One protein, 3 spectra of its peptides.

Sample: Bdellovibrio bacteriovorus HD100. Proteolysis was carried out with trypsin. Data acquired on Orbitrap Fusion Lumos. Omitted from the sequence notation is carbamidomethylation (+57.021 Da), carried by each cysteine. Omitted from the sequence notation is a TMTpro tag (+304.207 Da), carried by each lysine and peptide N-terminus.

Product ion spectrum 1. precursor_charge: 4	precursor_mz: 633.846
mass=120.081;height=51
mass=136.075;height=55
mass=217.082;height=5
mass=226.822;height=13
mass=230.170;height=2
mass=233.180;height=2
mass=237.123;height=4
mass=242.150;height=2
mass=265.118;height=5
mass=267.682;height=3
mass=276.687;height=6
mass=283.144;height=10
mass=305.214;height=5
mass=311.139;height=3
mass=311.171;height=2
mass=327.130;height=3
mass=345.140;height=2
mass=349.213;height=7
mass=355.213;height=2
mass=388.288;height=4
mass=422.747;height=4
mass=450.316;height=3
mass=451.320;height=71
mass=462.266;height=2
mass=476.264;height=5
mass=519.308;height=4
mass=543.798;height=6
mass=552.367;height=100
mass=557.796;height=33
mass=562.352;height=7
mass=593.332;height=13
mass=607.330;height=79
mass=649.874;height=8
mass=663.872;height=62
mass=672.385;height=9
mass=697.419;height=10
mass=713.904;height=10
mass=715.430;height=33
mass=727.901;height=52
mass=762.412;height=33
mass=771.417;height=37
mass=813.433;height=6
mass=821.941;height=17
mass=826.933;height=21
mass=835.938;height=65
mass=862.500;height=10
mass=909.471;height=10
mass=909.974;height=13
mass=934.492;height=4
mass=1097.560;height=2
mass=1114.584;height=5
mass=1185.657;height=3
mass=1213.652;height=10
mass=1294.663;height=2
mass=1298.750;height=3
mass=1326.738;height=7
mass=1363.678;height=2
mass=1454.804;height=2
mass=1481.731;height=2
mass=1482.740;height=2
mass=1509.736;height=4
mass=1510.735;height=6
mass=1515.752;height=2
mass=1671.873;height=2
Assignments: y1 +K at 451.320, y2 +T at 552.367, y2^2+ at 276.687, y3 +Y at 715.430, y4 +F at 862.500, b2 +VD at 519.308, b5^2+ +REF at 476.264, b6 +Y at 1114.584, b6^2+ at 557.796, b7 +V at 1213.652, b7^2+ at 607.330, b8 +L at 1326.738, b8^2+ at 663.872, b9 +Q at 1454.804, b9^2+ at 727.901, b10^2+ +S at 771.417, b11^2+ +E at 835.938, b12^2+ +F at 909.471, y2-H2O^2+ at 267.682, y3-H2O at 697.419, y3-H2O^2+ at 349.213, y4-H2O^2+ at 422.747, b5-NH3 at 934.492, b6-NH3 at 1097.560, b10-H2O^2+ at 762.412, b11-H2O^2+ at 826.933, a7 at 1185.657, a8 at 1298.750, int SE at 217.082, int YT-CO at 237.123, int LQ at 242.150, int YT at 265.118, int FY-CO at 283.144, int FY at 311.139, int QSE-H2O at 327.130, int QSE at 345.140, imm(F) at 120.081, imm(Y) at 136.075, intact tag at 305.214, b12^2+ 13C at 909.974
ID: VDREFYVLQSEFYTK (prob. 0.99)

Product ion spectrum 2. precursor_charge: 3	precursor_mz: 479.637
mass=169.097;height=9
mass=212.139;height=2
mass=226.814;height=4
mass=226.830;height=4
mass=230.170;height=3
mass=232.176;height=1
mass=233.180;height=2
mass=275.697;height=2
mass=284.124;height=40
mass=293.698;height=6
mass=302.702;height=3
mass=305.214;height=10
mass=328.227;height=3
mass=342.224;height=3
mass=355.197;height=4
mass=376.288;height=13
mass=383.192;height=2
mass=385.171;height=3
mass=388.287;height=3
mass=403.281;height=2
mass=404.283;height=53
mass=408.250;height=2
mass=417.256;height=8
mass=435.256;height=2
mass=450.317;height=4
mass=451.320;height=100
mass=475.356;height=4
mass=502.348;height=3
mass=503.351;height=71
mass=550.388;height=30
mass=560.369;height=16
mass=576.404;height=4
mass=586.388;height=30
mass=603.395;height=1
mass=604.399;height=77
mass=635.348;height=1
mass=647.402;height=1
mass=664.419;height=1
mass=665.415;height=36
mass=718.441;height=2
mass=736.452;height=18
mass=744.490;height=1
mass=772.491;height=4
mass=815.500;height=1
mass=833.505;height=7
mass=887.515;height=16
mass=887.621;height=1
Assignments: y1 +K at 451.320, y2 +V at 550.388, y2^2+ at 275.697, y3 +D at 665.415, y4 +A at 736.452, y5 +P at 833.505, y5^2+ at 417.256, b1 +V at 404.283, b2 +V at 503.351, b3 +T at 604.399, b5 +PA at 772.491, b6 +D at 887.515, y3-H2O at 647.402, y4-H2O at 718.441, y5-H2O at 815.500, y5-H2O^2+ at 408.250, b3-H2O at 586.388, a1 at 376.288, a2 at 475.356, a3 at 576.404, a5 at 744.490, int PA at 169.097, int PAD at 284.124, int PADV at 383.192, int TPAD at 385.171, intact tag at 305.214
ID: VVTPADVK (prob. 0.99)

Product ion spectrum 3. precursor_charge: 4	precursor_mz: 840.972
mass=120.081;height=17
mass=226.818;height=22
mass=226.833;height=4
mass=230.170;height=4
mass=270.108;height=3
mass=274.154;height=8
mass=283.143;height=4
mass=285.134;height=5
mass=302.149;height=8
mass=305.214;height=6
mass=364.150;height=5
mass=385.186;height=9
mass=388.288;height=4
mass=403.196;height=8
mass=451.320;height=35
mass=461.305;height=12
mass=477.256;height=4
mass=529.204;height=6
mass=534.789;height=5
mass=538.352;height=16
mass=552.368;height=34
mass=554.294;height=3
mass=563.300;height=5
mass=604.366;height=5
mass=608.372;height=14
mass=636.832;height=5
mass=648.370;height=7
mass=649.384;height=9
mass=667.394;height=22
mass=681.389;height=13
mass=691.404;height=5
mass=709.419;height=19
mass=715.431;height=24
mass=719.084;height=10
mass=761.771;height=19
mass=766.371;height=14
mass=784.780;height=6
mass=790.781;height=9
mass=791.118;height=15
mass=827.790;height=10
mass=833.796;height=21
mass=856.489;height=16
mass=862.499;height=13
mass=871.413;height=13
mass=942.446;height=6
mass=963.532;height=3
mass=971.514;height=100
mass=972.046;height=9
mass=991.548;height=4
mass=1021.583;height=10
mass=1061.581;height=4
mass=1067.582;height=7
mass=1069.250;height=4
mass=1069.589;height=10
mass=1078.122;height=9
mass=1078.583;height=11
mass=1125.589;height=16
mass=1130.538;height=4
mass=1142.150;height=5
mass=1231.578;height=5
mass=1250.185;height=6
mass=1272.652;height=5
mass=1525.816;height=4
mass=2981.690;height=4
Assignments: y1 +K at 451.320, y2 +T at 552.368, y3 +Y at 715.431, y4 +F at 862.499, y5 +E at 991.548, y6 +S at 1078.583, b3 +EGL at 604.366, b11^2+ at 972.046, b11^3+ at 648.370, b12^2+ +V at 1021.583, b12^3+ at 681.389, b13^2+ +L at 1078.122, b13^3+ at 719.084, b14^2+ +Q at 1142.150, b14^3+ at 761.771, b15^3+ +S at 790.781, b16^2+ +E at 1250.185, b16^3+ at 833.796, b11-NH3^2+ at 963.532, int SEF at 364.150, imm(F) at 120.081, intact tag at 305.214, b15^3+ 13C at 791.118
ID: EGLPKVDREFYVLQSEFYTK (prob. 0.99)

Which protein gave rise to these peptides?
Copper-containing nitrite reductase (Bd2608, Q6MK08).

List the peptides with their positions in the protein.
EGLPKVDREFYVLQSEFYTK (173-192), VDREFYVLQSEFYTK (178-192), VVTPADVK (456-463).

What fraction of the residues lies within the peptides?
The sequence coverage is 28 of 471 residues, equal to 6%.